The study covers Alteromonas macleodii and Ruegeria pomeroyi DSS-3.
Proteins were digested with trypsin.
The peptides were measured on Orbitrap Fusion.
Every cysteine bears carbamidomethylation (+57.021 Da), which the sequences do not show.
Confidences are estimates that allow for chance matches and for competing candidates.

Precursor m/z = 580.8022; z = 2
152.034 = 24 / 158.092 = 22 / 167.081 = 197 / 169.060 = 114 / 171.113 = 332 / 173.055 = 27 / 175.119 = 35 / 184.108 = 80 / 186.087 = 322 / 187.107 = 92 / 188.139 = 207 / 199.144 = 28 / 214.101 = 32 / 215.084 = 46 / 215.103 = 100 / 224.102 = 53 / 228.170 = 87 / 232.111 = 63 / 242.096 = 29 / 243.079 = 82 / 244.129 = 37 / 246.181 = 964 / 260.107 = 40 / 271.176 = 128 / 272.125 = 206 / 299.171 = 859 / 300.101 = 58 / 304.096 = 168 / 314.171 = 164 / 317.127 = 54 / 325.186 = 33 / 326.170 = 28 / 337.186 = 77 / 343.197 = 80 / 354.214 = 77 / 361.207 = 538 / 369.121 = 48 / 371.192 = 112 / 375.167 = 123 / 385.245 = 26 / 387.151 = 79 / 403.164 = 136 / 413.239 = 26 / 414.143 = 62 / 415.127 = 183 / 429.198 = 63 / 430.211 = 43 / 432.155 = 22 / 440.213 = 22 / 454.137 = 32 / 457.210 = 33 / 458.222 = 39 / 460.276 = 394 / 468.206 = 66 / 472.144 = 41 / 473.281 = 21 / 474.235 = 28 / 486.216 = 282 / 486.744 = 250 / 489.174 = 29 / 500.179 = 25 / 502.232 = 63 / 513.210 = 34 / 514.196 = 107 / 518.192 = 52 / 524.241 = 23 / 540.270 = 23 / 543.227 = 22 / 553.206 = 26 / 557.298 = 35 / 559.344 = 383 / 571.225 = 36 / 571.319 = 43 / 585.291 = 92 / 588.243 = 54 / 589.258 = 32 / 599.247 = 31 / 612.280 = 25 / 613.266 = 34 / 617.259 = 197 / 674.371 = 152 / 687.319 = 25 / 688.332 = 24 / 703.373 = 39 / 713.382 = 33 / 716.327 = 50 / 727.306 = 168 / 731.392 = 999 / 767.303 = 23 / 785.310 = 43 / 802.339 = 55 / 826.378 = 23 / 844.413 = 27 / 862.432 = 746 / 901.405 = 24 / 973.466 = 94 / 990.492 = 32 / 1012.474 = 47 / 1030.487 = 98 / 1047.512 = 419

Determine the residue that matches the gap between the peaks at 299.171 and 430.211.
The spacing of 131.040 matches methionine (M), whose residue mass is 131.040.

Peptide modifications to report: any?
None.

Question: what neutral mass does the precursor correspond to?
Computed: 1159.590 Da. Method: (m/z − 1.00728) × 2.

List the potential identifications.
- LGQMGDVVDVK: secure, 99%

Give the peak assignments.
y7 = 731.392, y2 = 246.181, b3 = 299.171, y8 = 862.432, y3 = 361.207, y10 = 1047.512, y4 = 460.276, y5 = 559.344, b2 = 171.113, int(GQ) = 186.087, y9-18^2+ = 486.744, int(GDV) = 272.125, int(MGD) = 304.096, int(DVV) = 314.171, y6 = 674.371, int(MGDV) = 403.164, a3 = 271.176, int(GDVV) = 371.192, int(DV) = 215.103, y10-17 = 1030.487, y9-17 = 973.466, int(DV-28) = 187.107, y2-18 = 228.170, y3-18 = 343.197, int(DVVD) = 429.198, int(QM-28) = 232.111, int(GQM) = 317.127, b4 = 430.211, int(QM) = 260.107, y7-18 = 713.382, y9 = 990.492, int(VV) = 199.144, int(GD) = 173.055, int(VVDV) = 413.239, int(GQ-28) = 158.092, int(QMGD) = 432.155